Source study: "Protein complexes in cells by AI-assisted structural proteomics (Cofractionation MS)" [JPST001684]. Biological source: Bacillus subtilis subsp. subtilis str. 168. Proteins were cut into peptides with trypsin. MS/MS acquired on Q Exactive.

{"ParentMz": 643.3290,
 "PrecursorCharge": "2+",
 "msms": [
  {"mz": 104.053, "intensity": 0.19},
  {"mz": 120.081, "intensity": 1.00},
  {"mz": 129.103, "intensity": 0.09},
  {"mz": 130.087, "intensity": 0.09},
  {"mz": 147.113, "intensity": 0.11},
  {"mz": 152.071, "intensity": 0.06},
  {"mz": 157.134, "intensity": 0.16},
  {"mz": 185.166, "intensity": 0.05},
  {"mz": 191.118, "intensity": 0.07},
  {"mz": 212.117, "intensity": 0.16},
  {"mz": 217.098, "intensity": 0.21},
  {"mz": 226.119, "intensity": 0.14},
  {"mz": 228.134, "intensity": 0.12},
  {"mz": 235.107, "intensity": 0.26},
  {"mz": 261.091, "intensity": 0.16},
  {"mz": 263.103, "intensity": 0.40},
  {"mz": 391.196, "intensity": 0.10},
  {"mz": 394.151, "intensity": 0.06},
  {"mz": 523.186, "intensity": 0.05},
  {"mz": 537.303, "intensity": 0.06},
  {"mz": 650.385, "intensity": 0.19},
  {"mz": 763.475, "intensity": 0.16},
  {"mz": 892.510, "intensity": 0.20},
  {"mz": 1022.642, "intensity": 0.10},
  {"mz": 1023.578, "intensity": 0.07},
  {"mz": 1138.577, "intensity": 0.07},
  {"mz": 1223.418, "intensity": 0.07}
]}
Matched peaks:
104.053	M immonium
120.081	F immonium
129.103	y1-H2O
130.087	y1-NH3
147.113	y1
228.134	internal-LN
235.107	a2
261.091	internal-ME
263.103	b2
391.196	internal-LNY
394.151	b3
523.186	b4
537.303	y4
650.385	y5
763.475	y6
892.510	y7
1138.577	y9
Rank 1: FDMEILNYIK
Certainty: secure
Also possible: none
Explained intensity: 75%; Backbone bonds with an ion: 7 of 9; From protein: Cell shape-determining protein Mbl (mbl, P39751); Protein positions: 182-191; Species: Bacillus subtilis